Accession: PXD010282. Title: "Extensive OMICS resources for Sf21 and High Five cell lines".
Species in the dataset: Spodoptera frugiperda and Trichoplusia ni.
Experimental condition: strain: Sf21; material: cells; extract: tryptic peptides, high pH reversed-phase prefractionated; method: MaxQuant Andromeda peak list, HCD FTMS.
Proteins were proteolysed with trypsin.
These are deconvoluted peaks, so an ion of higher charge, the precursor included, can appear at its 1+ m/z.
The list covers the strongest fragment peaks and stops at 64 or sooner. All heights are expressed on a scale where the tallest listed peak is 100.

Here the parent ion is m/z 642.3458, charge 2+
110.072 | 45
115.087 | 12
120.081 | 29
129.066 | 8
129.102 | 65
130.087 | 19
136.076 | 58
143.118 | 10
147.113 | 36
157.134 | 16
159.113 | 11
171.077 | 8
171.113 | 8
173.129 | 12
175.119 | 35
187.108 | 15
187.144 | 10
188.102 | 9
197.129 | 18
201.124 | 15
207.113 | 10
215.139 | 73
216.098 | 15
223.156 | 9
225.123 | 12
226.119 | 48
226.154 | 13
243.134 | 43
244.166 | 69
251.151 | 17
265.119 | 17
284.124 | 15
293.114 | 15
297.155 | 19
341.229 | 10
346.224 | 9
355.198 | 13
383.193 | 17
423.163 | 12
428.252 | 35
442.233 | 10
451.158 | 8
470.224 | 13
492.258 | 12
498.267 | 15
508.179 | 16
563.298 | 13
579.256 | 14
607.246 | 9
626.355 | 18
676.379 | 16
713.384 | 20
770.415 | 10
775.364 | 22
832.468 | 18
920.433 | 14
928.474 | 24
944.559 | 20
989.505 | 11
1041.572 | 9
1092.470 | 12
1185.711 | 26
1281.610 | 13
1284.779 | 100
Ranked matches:
- ELLSQSPEGVPK 0.99
PTMs: none; Elemental formula: C56H94N14O20; Theoretical neutral mass: 1282.6769 Da; Explained intensity: 31%; Backbone bonds with an ion: 6 of 11; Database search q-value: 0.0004; Stretches of unproven order: E1-L2, S4-Q5, P7-V10
Annotated peaks:
110.072 | 45 [none]
115.087 | 12 [none]
120.081 | 29 [none]
129.066 | 8 [none]
129.102 | 65 [y1-H2O]
130.087 | 19 [y1-NH3]
136.076 | 58 [none]
143.118 | 10 [none]
147.113 | 36 [y1]
157.134 | 16 [none]
159.113 | 11 [none]
171.077 | 8 [none]
171.113 | 8 [none]
173.129 | 12 [none]
175.119 | 35 [none]
187.108 | 15 [none]
187.144 | 10 [none]
188.102 | 9 [none]
197.129 | 18 [none]
201.124 | 15 [none]
207.113 | 10 [none]
215.139 | 73 [a2]
216.098 | 15 [none]
223.156 | 9 [none]
225.123 | 12 [b2-H2O]
226.119 | 48 [none]
226.154 | 13 [y2-H2O]
243.134 | 43 [b2]
244.166 | 69 [y2]
251.151 | 17 [none]
265.119 | 17 [none]
284.124 | 15 [internal-PEG]
293.114 | 15 [none]
297.155 | 19 [none]
341.229 | 10 [none]
346.224 | 9 [none]
355.198 | 13 [none]
383.193 | 17 [internal-PEGV]
423.163 | 12 [none]
428.252 | 35 [none]
442.233 | 10 [none]
451.158 | 8 [none]
470.224 | 13 [none]
492.258 | 12 [none]
498.267 | 15 [none]
508.179 | 16 [none]
563.298 | 13 [none]
579.256 | 14 [none]
607.246 | 9 [none]
626.355 | 18 [y6]
676.379 | 16 [none]
713.384 | 20 [y7]
770.415 | 10 [none]
775.364 | 22 [none]
832.468 | 18 [none]
920.433 | 14 [none]
928.474 | 24 [y9]
944.559 | 20 [none]
989.505 | 11 [none]
1041.572 | 9 [none]
1092.470 | 12 [none]
1185.711 | 26 [none]
1281.610 | 13 [none]
1284.779 | 100 [none]